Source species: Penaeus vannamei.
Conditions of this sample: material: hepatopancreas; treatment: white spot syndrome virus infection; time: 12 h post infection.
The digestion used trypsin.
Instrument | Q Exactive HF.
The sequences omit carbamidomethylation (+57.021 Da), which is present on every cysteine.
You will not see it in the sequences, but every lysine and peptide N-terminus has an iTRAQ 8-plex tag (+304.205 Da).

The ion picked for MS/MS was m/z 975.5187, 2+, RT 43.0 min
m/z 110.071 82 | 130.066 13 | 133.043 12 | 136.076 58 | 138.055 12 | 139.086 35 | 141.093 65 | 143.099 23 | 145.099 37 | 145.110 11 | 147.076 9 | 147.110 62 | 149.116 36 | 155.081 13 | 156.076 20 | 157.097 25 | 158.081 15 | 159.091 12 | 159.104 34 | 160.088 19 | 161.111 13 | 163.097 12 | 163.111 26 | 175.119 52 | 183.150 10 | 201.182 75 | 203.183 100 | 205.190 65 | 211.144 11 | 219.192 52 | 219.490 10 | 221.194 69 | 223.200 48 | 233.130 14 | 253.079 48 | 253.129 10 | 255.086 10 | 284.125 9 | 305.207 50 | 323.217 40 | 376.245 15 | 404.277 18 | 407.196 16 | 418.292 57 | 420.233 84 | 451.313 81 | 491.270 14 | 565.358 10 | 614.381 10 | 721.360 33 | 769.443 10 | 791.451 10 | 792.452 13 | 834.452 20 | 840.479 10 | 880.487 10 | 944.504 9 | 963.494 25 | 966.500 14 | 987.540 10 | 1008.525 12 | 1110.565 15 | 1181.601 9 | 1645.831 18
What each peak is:
m/z 451.313: y1 +K
m/z 769.443: y4 +GNF
m/z 840.479: y5 +A
m/z 987.540: y6 +F
m/z 420.233: b1 +D
m/z 491.270: b2 +A
m/z 721.360: b4 +TE
m/z 834.452: b5 +I
m/z 963.494: b6 +E
m/z 1110.565: b7 +F
m/z 1181.601: b8 +A
m/z 966.500: parent-H2O^2+
m/z 305.207: intact tag
Suggested sequence: DATEIEFAGNFK
Conf.: confident, 99%
PTMs: only the fixed ones
Elemental formula: C74[13C]14H136N20[15N]2O27
Calculated monoisotopic mass: 1949.0356 Da
Error: -6.5 ppm
Bonds covered: 8 of 11
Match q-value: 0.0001
Observed mass: 1949.023 Da
Specificity: one end was not made by the enzyme